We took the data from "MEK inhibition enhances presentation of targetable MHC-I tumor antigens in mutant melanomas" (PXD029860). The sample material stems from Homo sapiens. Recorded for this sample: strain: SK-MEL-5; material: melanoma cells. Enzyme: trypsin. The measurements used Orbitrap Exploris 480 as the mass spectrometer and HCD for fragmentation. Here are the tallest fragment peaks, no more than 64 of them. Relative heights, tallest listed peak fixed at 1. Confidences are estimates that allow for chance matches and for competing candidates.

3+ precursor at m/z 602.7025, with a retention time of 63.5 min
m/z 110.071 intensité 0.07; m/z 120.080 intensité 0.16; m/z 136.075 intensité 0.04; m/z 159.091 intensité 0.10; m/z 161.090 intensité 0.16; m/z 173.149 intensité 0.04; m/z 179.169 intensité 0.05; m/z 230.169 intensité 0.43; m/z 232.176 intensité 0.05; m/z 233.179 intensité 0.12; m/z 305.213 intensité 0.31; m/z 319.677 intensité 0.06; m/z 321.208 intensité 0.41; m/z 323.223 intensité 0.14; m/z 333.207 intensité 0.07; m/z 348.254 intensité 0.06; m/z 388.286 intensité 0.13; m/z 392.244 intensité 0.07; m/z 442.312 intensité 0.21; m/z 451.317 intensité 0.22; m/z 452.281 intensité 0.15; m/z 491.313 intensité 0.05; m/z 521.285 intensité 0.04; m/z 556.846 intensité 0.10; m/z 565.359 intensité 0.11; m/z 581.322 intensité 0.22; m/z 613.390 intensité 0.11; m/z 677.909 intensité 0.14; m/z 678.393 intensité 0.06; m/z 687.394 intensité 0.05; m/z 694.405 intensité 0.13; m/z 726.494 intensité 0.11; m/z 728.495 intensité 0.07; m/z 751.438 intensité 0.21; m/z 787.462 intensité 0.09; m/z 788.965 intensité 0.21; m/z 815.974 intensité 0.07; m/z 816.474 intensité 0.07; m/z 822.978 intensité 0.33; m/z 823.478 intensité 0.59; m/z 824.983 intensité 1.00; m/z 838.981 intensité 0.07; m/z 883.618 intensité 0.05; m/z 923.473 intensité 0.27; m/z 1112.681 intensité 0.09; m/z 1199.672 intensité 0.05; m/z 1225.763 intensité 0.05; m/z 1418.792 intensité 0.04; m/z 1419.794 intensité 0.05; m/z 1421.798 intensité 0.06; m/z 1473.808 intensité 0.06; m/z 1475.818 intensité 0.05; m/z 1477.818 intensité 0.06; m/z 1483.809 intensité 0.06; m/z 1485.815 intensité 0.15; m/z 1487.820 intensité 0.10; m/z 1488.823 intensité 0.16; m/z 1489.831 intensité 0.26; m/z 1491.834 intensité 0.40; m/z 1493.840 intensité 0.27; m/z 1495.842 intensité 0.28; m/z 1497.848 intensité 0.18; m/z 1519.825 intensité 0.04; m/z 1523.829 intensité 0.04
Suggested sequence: [+304.2071]-FELGGDK[+304.2071]K[+304.2071]
Conf.: very high, 99%
Other candidates: nothing close
Calculated mass: 1805.0869 Da | Mass error: -0.7 ppm | Share of listed intensity explained: 24% | Cleavages seen: 5 of 7 | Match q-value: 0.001 | Measured neutral mass: 1805.086 Da | Specificity: one end was not made by the enzyme | Stretches of unproven order: G4-D6
Ion assignments:
120.080 → imm(F)
305.213 → tag ion
442.312 → y2^2+
451.317 → y1
452.281 → b1
491.313 → y3-NH3^2+
556.846 → y5^2+
581.322 → b2
613.390 → y6^2+
677.909 → y7^2+
678.393 → b7^2+
694.405 → b3
883.618 → y2
923.473 → b6
1112.681 → y5
1225.763 → y6